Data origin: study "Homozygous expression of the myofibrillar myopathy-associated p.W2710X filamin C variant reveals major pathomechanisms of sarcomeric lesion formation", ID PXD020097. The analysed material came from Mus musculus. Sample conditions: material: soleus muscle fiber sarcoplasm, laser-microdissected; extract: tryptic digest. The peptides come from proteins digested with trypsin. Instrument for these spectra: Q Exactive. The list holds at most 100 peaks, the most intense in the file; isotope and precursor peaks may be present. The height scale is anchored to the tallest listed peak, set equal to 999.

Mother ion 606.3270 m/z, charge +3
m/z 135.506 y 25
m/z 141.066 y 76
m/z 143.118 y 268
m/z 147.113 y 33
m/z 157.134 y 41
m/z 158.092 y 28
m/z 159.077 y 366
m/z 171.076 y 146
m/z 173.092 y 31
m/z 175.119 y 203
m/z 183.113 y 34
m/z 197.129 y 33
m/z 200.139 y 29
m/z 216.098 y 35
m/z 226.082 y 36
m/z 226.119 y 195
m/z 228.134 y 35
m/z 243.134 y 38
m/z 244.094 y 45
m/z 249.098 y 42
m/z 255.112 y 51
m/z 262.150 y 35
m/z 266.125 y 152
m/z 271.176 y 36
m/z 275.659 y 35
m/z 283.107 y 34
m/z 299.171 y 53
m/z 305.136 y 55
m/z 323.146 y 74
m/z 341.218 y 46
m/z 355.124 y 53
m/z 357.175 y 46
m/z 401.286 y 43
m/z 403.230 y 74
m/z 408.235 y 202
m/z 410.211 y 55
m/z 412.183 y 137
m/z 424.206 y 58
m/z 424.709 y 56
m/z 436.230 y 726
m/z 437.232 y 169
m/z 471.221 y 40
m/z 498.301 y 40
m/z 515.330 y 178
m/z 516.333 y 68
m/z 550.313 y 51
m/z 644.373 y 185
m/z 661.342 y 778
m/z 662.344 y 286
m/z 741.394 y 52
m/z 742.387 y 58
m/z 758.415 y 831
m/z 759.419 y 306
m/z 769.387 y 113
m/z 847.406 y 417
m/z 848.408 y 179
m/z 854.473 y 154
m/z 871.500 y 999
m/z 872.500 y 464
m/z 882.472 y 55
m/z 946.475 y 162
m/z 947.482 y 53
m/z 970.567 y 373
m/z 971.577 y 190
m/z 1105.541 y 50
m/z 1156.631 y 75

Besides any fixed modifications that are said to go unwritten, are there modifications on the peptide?
Yes. Modification list: carbamidomethylation on E7.

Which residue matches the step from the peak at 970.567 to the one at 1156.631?
They sit 186.064 apart, and that matches glutamate (E) with carbamidomethylation (residue mass 186.064).

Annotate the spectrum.
175.119: y1+
401.286: y3+
515.330: y4+
644.373: y5+
758.415: y6+
871.500: y7+
970.567: y8+
1156.631: y9+
266.125: b2+
323.146: b3+
436.230: b4+
661.342: b6+
847.406: b7+
424.206: b7++
946.475: b8+
158.092: y1-NH3+
271.176: y2-NH3+
498.301: y4-NH3+
741.394: y6-NH3+
854.473: y7-NH3+
249.098: b2-NH3+
305.136: b3-H2O+
408.235: a4+
200.139: internal LN-CO
216.098: internal NE-CO
226.082: internal NE-H2O
226.119: internal PQ
228.134: internal LN
244.094: internal NE
299.171: internal QGL
341.218: internal NLL
357.175: internal LNE
412.183: internal PQE[+57.0215]
471.221: internal LNEN
424.709: b7++ isotope
437.232: b4+ isotope
516.333: y4+ isotope
662.344: b6+ isotope
759.419: y6+ isotope
848.408: b7+ isotope
872.500: y7+ isotope
947.482: b8+ isotope
971.577: y8+ isotope

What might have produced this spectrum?
HQGLPQE[+57.0215]VLNENLLR
Estimated confidence: 90%
Alternatives: none

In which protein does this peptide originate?
Alpha-S1-casein (CSN1S1, P02662, Bos taurus), residues 23 to 37.

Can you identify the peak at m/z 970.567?
The ion y8+ accounts for m/z 970.567: the last 8 residues (VLNENLLR), charge 1+.

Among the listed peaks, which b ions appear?
b2, b3, b4, b6, b7 and b8.

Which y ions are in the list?
y1, y3, y4, y5, y6, y7, y8 and y9.